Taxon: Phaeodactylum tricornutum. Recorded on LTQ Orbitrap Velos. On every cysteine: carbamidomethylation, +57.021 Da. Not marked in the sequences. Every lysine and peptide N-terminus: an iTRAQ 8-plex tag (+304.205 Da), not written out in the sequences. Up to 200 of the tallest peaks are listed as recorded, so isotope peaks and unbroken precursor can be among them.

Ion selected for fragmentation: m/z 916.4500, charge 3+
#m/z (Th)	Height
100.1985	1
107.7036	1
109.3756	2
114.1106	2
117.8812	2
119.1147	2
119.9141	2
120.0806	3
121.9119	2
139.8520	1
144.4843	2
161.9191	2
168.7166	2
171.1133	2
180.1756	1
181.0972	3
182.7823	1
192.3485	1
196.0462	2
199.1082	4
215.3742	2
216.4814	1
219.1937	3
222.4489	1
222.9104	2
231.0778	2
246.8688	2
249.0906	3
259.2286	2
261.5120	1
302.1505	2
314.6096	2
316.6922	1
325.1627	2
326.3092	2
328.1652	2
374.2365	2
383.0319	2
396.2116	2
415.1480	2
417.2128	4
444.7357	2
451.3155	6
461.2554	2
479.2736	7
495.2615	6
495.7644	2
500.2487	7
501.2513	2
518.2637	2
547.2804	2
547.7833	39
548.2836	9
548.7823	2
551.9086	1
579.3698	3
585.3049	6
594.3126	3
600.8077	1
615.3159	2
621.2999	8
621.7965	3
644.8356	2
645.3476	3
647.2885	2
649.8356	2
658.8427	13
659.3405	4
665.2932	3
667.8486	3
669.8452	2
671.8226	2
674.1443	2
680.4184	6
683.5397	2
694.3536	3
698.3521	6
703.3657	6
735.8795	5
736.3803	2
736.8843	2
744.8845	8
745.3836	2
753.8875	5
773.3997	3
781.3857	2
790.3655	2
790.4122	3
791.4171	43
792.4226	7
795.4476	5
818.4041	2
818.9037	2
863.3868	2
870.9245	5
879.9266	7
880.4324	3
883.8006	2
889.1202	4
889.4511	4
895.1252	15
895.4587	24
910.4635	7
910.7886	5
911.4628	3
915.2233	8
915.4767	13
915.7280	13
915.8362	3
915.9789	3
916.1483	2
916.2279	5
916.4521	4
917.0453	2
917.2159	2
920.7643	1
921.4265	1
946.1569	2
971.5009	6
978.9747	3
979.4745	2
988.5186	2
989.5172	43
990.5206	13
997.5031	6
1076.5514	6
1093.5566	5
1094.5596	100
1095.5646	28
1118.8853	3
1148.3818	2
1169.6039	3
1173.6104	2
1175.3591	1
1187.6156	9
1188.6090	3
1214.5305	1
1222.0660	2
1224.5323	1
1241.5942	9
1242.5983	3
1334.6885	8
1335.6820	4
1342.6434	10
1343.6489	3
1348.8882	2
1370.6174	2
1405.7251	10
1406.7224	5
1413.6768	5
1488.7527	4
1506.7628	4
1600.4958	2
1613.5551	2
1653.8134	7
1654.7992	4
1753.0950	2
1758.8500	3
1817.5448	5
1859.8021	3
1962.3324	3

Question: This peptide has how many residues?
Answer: Its length is 20 residues.

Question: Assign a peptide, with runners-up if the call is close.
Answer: SSPSQPTPTFATM[+15.9949]PSDDTQK
Certainty: firm, 99%
Competing matches: none found

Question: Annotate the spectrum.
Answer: y7 = 1094.5596, b7 = 989.5172, b5 = 791.4171, y7^2+ = 547.7833, y7 M+1 = 1095.5646, parent-CH4SO^3+ M+1 = 895.4587, parent-CH4SO^3+ = 895.1252, b7 M+1 = 990.5206, b11 = 1405.7251, y9 = 1342.6434, y7^2+ M+1 = 548.2836, y8 = 1241.5942, b9 = 1187.6156, y8^2+ = 621.2999, b10 = 1334.6885, y13^2+ = 879.9266, b13 = 1653.8134, b5 M+1 = 792.4226, b2 = 479.2736, y6 = 997.5031, y3 = 680.4184, b7-H2O = 971.5009, y7-H2O = 1076.5514, y1 = 451.3155, y10 = 1413.6768, y13-H2O^2+ = 870.9245, b11 M+1 = 1406.7224, y4 = 795.4476, b13 M+1 = 1654.7992, b10 M+1 = 1335.6820, internal PTFA = 417.2128, b12 = 1506.7628, internal PT = 199.1082, b12-H2O = 1488.7527, parent^3+ = 916.4521, b5-H2O = 773.3997, internal TM[+15.9949] = 249.0906, b9-H2O = 1169.6039, y8^2+ M+1 = 621.7965, y9 M+1 = 1343.6489, y13^2+ M+1 = 880.4324, b9 M+1 = 1188.6090, y2 = 579.3698, y13 = 1758.8500, y15^2+ = 978.9747, internal PTFATM[+15.9949] = 665.2932, y8 M+1 = 1242.5983, internal PT-H2O = 181.0972, b4-H2O = 645.3476, internal PSDD = 415.1480, internal PT-CO = 171.1133, internal PTPTFA = 615.3159, y9^2+ = 671.8226, internal PTFAT = 518.2637, internal TM[+15.9949]-H2O = 231.0778, y15^2+ M+1 = 979.4745, reporter ion = 119.1147, reporter ion = 114.1106, y7^2+ M+2 = 548.7823